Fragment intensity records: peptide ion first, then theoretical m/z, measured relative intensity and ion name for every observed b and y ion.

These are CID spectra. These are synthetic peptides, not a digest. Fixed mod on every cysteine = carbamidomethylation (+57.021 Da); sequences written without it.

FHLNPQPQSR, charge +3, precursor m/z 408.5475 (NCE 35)
    369.190: I = 100 = b6++
    487.262: I = 75 = y4
    512.262: I = 16 = b4
    244.135: I = 14 = y4++
    356.690: I = 12 = y6++
    737.373: I = 5 = b6
    305.161: I = 3 = b5++
    398.219: I = 2 = b3
    390.210: I = 2 = y3
    262.151: I = 1 = y2
    285.135: I = 1 = b2
    256.634: I = 1 = b4++
    470.254: I = 1 = y8++
    175.119: I = 1 = y1
    481.746: I = 1 = b8++
    525.262: I = 1 = b9++
    609.314: I = 1 = b5
    417.716: I = 1 = b7++
    538.783: I = 1 = y9++
    615.321: I = 1 = y5
    308.164: I = 1 = y5++
    712.374: I = 1 = y6
    413.712: I = 1 = y7++
    143.071: I = 1 = b2++

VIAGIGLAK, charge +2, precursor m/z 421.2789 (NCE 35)
    629.398: I = 100 = y7
    213.160: I = 29 = b2
    558.361: I = 8 = y6
    284.197: I = 4 = b3
    388.255: I = 3 = y4
    742.482: I = 2 = y8
    454.302: I = 2 = b5
    371.745: I = 1 = y8++
    501.340: I = 1 = y5
    341.218: I = 1 = b4
    624.408: I = 1 = b7
    218.150: I = 1 = y2
    695.445: I = 1 = b8
    331.234: I = 1 = y3
    511.324: I = 1 = b6
    147.113: I = 1 = y1
    315.203: I = 1 = y7++

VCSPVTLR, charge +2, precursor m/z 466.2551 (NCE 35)
    672.404: I = 100 = y6
    260.106: I = 38 = b2
    585.372: I = 30 = y5
    347.138: I = 14 = b3
    416.721: I = 13 = y7++
    832.435: I = 3 = y7
    389.251: I = 3 = y3
    543.260: I = 1 = b5
    488.319: I = 1 = y4
    336.706: I = 1 = y6++
    757.391: I = 1 = b7
    293.190: I = 1 = y5++
    175.119: I = 1 = y1
    288.203: I = 1 = y2
    444.191: I = 1 = b4
    644.307: I = 1 = b6

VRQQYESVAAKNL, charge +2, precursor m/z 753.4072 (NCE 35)
    1132.575: I = 100 = b10
    1061.537: I = 58 = b9
    687.860: I = 58 = b12++
    990.500: I = 50 = b8
    804.400: I = 23 = b6
    1260.670: I = 21 = b11
    374.240: I = 10 = y3
    516.314: I = 10 = y5
    445.277: I = 10 = y4
    891.432: I = 9 = b7
    702.414: I = 9 = y7
    675.357: I = 7 = b5
    630.838: I = 6 = b11++
    531.272: I = 5 = b9++
    512.294: I = 4 = b4
    566.791: I = 4 = b10++
    495.754: I = 4 = b8++
    246.145: I = 3 = y2
    831.457: I = 3 = y8
    615.382: I = 2 = y6
    994.520: I = 2 = y9
    446.220: I = 2 = b7++
    384.235: I = 2 = b3
    1250.638: I = 2 = y11
    256.177: I = 1 = b2
    1122.579: I = 1 = y10
    625.822: I = 1 = y11++
    416.232: I = 1 = y8++

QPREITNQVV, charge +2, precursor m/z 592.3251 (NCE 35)
    533.786: I = 100 = b9++
    484.251: I = 30 = b8++
    511.262: I = 15 = b4
    967.496: I = 7 = b8
    420.222: I = 6 = b7++
    560.304: I = 6 = y5
    217.155: I = 5 = y2
    624.346: I = 4 = b5
    345.213: I = 3 = y3
    459.256: I = 3 = y4
    839.437: I = 3 = b7
    725.394: I = 3 = b6
    382.220: I = 1 = b3
    226.119: I = 1 = b2
    802.430: I = 1 = y7
    528.296: I = 1 = y9++
    673.388: I = 1 = y6
    958.532: I = 1 = y8
    1066.564: I = 1 = b9
    363.201: I = 1 = b6++
    1055.584: I = 1 = y9

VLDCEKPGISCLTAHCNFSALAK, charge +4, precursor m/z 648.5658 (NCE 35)
    923.951: I = 100 = y17++
    616.303: I = 85 = y17+++
    213.160: I = 51 = b2
    666.840: I = 44 = y12++
    746.855: I = 41 = y13++
    792.038: I = 36 = b21+++
    610.298: I = 28 = y11++
    617.260: I = 28 = b5
    328.187: I = 18 = b3
    793.701: I = 16 = y21+++
    630.292: I = 16 = b11++
    750.414: I = 15 = y7
    524.256: I = 14 = y9++
    745.355: I = 13 = b6
    1012.513: I = 12 = b9
    910.445: I = 12 = y8
    559.774: I = 11 = y10++
    498.239: I = 11 = y13+++
    737.357: I = 9 = b13++
    841.405: I = 8 = b15++
    987.998: I = 7 = y18++
    1118.541: I = 7 = y10
    489.303: I = 6 = y5
    636.372: I = 6 = y6
    506.760: I = 6 = b9++
    899.429: I = 6 = b8
    561.273: I = 5 = b15+++
    772.876: I = 5 = b14++
    550.276: I = 5 = b10++
    815.717: I = 5 = b22+++
    488.217: I = 5 = b4
    1047.504: I = 5 = y9
    686.834: I = 5 = b12++
    846.913: I = 5 = y15++
    842.408: I = 2 = b7
    614.616: I = 2 = b16+++
    730.664: I = 2 = b19+++
    373.181: I = 2 = b6++
    373.519: I = 2 = y10+++
    450.218: I = 2 = b8++
    1099.545: I = 2 = b10
    1219.589: I = 2 = y11
    421.707: I = 2 = b7++
    754.343: I = 2 = b20+++
    402.271: I = 2 = y4
    978.442: I = 1 = b17++
    331.234: I = 1 = y3
    1332.673: I = 1 = y12
    407.201: I = 1 = y11+++
    701.653: I = 1 = b18+++
    218.150: I = 1 = y2
    1132.535: I = 1 = y20++
    921.421: I = 1 = b16++
    755.359: I = 1 = y20+++
    1051.976: I = 1 = b18++
    1190.048: I = 1 = y21++
    1095.492: I = 1 = b19++
    349.840: I = 1 = y9+++
    1259.576: I = 1 = b11
    1187.553: I = 1 = b21++
    1579.736: I = 1 = y14
    1246.590: I = 1 = y22++
    652.631: I = 1 = b17+++
    1492.703: I = 1 = y13
    1544.745: I = 1 = b14
    1473.708: I = 1 = b13
    245.155: I = 1 = y5++
    1223.072: I = 1 = b22++

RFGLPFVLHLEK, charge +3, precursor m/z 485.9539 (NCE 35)
    655.374: I = 100 = b11++
    474.282: I = 97 = b4
    639.382: I = 90 = y5
    718.404: I = 73 = b6
    526.298: I = 53 = y4
    738.451: I = 47 = y6
    534.311: I = 35 = b9++
    817.472: I = 31 = b7
    590.853: I = 26 = b10++
    369.729: I = 23 = y6++
    286.171: I = 22 = b5++
    320.195: I = 21 = y5++
    389.239: I = 20 = y3
    409.240: I = 15 = b7++
    885.519: I = 12 = y7
    930.556: I = 11 = b8
    465.782: I = 11 = b8++
    263.653: I = 9 = y4++
    361.198: I = 6 = b3
    276.155: I = 5 = y2
    359.705: I = 5 = b6++
    147.113: I = 4 = y1
    491.790: I = 3 = y8++
    571.335: I = 3 = b5
    443.263: I = 3 = y7++
    982.572: I = 2 = y8
    548.332: I = 2 = y9++
    304.177: I = 1 = b2
    1067.615: I = 1 = b9
    1180.699: I = 1 = b10
    1152.678: I = 1 = y10